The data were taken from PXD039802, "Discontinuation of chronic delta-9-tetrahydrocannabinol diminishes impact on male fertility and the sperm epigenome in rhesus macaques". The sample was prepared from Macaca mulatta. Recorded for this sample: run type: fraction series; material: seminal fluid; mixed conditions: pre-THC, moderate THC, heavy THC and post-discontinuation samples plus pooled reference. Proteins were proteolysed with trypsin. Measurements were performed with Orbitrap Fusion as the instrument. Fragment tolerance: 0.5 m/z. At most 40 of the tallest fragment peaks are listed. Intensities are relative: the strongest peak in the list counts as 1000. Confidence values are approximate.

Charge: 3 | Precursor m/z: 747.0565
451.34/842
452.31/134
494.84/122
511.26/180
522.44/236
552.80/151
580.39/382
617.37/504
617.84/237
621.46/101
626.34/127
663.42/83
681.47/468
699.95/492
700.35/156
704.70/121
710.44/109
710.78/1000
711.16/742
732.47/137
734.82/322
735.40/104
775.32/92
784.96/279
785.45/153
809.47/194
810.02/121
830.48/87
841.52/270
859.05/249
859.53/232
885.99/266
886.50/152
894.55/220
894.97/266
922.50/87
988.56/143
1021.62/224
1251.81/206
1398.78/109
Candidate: (+304.21)-QNLDFVTEFC(+57.02)TEK(+304.21) (prob. 0.99)
Modified residues: a TMTpro tag on the N-terminus, carbamidomethylation on C10 and a TMTpro tag on K13
Formula: C87[13C]14H157N19[15N]4O31S
Error: -0.5 ppm
Bond coverage: 7 of 12
Measured neutral mass: 2238.148 Da
Termini: one end was not made by the enzyme
Residues the ladder does not order: Q1-F5, T7-E8
Peaks accounted for:
y(1)	451.34
b(8)-H2O++	617.37
b(9)++	699.95
y(3)	681.47
y(2)	580.39
y(4)	841.52
b(12)-H2O++	885.99
b(12)++ or y(12)-H2O++	894.97
b(6)	1021.62
a(5)	894.55
b(8)	1251.81
b(6)++	511.26
y(5)	988.56
y(1) M+1	452.31
b(8)++	626.34
y(5)++	494.84
b(9)	1398.78
b(11)++	830.48
b(5)	922.50
y(3)-H2O	663.42